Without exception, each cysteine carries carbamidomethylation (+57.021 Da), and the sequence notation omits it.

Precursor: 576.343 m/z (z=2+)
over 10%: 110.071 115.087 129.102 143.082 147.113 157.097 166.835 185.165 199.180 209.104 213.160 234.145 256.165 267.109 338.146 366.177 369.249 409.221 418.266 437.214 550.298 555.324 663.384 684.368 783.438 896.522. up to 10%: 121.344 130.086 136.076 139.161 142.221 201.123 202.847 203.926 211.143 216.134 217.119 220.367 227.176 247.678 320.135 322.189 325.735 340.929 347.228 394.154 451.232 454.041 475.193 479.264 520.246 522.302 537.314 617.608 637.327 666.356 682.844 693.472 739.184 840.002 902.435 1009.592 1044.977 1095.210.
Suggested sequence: (carb)-VLLVEHALSK
Confidence in the match: near certain, 99%
Molecular formula: C52H90N14O15; Calculated mass: 1150.6710 Da; Intensity explained: 78%; Bonds covered: 9 of 9; Protein: Staphylococcal nuclease domain-containing protein 1 (SND1, Q7KZF4)
Peak labels:
- y1, 147.113
- y2, 234.145
- y3, 347.228
- y4, 418.266
- y5, 555.324
- y6, 684.368
- y7, 783.438
- y8, 896.522
- b1, 143.082
- b2, 256.165
- b3, 369.249
- y1-H2O, 129.102
- y1-NH3, 130.086
- y2-H2O, 216.134
- y2-NH3, 217.119
- y5-H2O, 537.314
- y6-H2O, 666.356
- a1, 115.087
- internal-LV-CO, 185.165
- internal-LL-CO, 199.180
- internal-LS, 201.123
- internal-HA, 209.104
- internal-LV, 213.160
- internal-LL, 227.176
- internal-EH, 267.109
- internal-EHA-H2O, 320.135
- internal-HAL, 322.189
- internal-EHA, 338.146
- internal-VEH, 366.177
- internal-HALS, 409.221
- internal-VEHA, 437.214
- internal-EHAL, 451.232
- internal-LVEH, 479.264
- imm H, 110.071

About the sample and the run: This sample is of Homo sapiens origin. Conditions of this sample: clinical group: histologically normal; time: adult; material: monocytes; extract: basic reversed-phase peptide fractionation; method: basic reversed-phase fractionation, LTQ Orbitrap Velos; fraction: 17. Fragmentation technique: HCD.